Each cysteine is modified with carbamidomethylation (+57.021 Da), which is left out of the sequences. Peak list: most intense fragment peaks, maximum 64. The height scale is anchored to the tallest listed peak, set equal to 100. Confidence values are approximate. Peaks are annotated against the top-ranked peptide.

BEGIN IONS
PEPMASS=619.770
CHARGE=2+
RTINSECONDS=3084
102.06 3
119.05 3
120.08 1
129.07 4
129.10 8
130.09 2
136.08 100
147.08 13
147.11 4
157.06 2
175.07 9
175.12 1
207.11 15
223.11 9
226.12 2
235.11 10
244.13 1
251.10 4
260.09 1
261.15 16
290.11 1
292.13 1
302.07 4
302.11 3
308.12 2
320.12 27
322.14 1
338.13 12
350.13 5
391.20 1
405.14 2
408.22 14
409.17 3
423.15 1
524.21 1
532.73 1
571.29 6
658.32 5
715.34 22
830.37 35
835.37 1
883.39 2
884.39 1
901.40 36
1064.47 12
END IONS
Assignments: 120.08 -> F immonium, 129.10 -> y1-H2O+, 130.09 -> y1-NH3+, 136.08 -> Y immonium, 147.08 -> a2+, 147.11 -> y1+, 157.06 -> b2-H2O+, 175.07 -> b2+, 207.11 -> internal YA-CO, 223.11 -> internal SY-CO, 235.11 -> internal YA, 244.13 -> y2-NH3+, 251.10 -> internal SY, 260.09 -> internal DGS, 261.15 -> y2+, 290.11 -> internal GSY-H2O, 308.12 -> internal GSY, 320.12 -> b3-H2O+, 322.14 -> internal SYA, 338.13 -> b3+, 350.13 -> internal YAD, 408.22 -> y3+, 409.17 -> b4+, 423.15 -> internal DGSY, 532.73 -> y9++, 571.29 -> y4+, 658.32 -> y5+, 715.34 -> y6+, 830.37 -> y7+, 883.39 -> y8-H2O+, 884.39 -> y8-NH3+, 901.40 -> y8+, 1064.47 -> y9+
Call: SSYADGSYFNK
Confidence in the match: confident
Formula: C55H75N13O20 | Intensity explained: 93% | Cleavages seen: 9 of 10 | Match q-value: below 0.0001 | Species: Liquorilactobacillus hordei | Measured neutral mass: 1237.525 Da | Residues whose order the peaks leave open: none

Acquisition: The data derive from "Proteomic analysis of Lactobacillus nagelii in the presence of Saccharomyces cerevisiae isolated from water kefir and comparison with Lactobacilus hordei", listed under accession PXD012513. The sample: organism: Liquorilactobacillus hordei; strain: TMW 1.1822; material: whole culture cells; treatment: none (single culture); time: 10 hour; medium: water kefir medium. Digested with trypsin. How were the spectra acquired? On Q Exactive HF, using HCD.